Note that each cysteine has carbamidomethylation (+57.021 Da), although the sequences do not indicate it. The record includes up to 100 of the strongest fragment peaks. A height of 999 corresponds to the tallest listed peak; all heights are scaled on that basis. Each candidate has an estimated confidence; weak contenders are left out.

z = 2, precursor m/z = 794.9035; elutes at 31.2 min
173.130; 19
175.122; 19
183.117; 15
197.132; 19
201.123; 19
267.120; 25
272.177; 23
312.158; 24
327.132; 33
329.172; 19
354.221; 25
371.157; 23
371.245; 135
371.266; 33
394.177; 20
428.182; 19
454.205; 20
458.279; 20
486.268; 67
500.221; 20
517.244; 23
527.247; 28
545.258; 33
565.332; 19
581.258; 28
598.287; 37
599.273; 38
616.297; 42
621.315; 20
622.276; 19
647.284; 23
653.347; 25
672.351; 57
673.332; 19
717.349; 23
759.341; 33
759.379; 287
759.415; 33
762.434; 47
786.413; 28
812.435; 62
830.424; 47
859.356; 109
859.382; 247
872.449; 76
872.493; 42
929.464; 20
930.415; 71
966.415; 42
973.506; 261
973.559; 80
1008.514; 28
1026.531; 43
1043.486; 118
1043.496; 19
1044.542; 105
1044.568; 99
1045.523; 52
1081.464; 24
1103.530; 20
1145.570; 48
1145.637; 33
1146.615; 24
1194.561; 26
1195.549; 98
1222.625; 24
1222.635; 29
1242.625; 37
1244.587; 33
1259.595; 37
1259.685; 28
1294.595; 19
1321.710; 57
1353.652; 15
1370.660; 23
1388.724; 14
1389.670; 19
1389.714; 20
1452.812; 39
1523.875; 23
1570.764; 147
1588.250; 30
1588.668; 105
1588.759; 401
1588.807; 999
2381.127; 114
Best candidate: VTENTATISWDPVR 0.99
Modifications: none | Calculated mass: 1587.7893 Da | Share of listed intensity explained: 45% | Bonds covered: 9 of 13 | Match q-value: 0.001 | From protein: Tenascin-N (Tnn, Q80Z71) | Location: 1158-1171 | Measured neutral mass: 1587.792 Da
What each peak is:
175.122  y(1)
371.245  y(3)
486.268  y(4)
672.351  y(5)
759.379  y(6)
872.449  y(7)
973.506  y(8)
1044.542  y(9)
201.123  b(2)
545.258  b(5)
616.297  b(6)
717.349  b(7)
830.424  b(8)
1103.530  b(10)
1026.531  y(9)-H2O
1242.625  y(11)-NH3
621.315  y(11)-H2O++
1370.660  y(12)-H2O
312.158  b(3)-H2O
527.247  b(5)-H2O
598.287  b(6)-H2O
599.273  b(6)-NH3
173.130  a(2)
1588.807  precursor

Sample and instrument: Sample source (organism): Mus musculus. Recorded for this sample: strain: C57BL/6J; material: periodontal ligament, distal side (tension); treatment: none (contralateral control molar); time: 14 days. Protease for the digest: trypsin. Instrument of acquisition: TripleTOF 5600.